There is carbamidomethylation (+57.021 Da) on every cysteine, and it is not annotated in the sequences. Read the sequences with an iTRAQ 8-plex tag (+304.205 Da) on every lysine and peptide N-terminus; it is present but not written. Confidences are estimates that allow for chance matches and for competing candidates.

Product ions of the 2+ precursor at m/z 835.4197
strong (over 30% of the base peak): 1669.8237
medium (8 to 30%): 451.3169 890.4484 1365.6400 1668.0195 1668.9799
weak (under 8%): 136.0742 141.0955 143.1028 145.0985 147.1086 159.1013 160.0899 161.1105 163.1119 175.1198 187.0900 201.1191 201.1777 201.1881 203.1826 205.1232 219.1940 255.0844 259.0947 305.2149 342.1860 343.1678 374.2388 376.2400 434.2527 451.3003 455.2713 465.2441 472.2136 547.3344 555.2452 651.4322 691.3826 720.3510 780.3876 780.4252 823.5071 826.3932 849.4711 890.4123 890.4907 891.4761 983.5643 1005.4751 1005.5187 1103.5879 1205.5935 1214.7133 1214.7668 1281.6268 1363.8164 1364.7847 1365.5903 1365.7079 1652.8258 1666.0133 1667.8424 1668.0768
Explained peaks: 175.1198 is y1+ +R, 720.3510 is y6+, 890.4484 is y8+ +GL, 1005.4751 is y9+ +D, 1205.5935 is y11+ +TV, 465.2441 is b1+ +C, 780.3876 is b4+ +TVD, 1281.6268 is b9+, 1669.8237 is precursor+, 305.2149 is whole tag
Possible peptides:
1. CTVDGLMAEVDR (90%)
Mods: only the fixed ones; Theoretical neutral mass: 1668.8118 Da; Error: +7.8 ppm; Protein match: Methyltransferase (Ahy_A10g048378, A0A445B4Z9); Stretches of unproven order: T2-V3, G5-L6, M7-E9, V10-D11

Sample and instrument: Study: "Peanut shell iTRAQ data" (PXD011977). Sample organism: Arachis hypogaea. Recorded for this sample: run type: fraction series; material: shell; extract: high-pH reversed-phase peptide fraction; itraq channels: mixed treatment conditions. Proteolytic enzyme: trypsin. Source instrument: TripleTOF 5600.